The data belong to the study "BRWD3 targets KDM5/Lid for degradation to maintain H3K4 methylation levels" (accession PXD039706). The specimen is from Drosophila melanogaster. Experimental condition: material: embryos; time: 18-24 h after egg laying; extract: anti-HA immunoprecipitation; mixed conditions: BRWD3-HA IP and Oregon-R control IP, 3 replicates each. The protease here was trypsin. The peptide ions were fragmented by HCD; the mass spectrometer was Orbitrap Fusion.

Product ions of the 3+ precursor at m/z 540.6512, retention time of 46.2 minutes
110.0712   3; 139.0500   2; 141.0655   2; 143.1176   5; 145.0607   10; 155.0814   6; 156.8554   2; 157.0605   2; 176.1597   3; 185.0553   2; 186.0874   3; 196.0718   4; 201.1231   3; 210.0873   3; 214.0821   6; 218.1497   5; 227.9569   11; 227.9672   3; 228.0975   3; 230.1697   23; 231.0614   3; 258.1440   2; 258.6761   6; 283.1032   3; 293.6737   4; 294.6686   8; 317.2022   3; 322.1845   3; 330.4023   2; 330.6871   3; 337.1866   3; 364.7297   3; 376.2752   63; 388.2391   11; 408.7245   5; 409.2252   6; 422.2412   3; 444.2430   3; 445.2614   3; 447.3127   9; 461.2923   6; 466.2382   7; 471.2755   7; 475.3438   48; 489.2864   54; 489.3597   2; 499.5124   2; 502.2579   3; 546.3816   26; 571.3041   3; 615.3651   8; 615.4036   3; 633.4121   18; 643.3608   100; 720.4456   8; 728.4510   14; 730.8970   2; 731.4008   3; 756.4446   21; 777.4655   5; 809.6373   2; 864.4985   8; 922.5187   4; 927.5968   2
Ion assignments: 643.3608: b5 | 376.2752: y1 | 489.2864: b3 | 475.3438: y2 | 546.3816: y3 | 230.1697: intact tag | 756.4446: b6 | 633.4121: y4 | 728.4510: a6 | 388.2391: b2 | 145.0607: internal SG | 720.4456: y5 | 615.3651: a5 | 864.4985: y7 | 471.2755: b3-H2O | 155.0814: internal PG | 461.2923: a3 | 777.4655: y6 | 317.2022: b1 | 201.1231: internal IS | 615.4036: y4-H2O | 258.1440: internal GIS
Proposed sequence: [+229.1629]-SATPGISGSSAVK[+229.1629]
Confidence: firm
Close rivals: none
Formula: C64[13C]8H124N16[15N]2O23
Error: +1.4 ppm
Backbone bonds with an ion: 11 of 12
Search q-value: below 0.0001
Order not fixed by the main ion series: P4-G5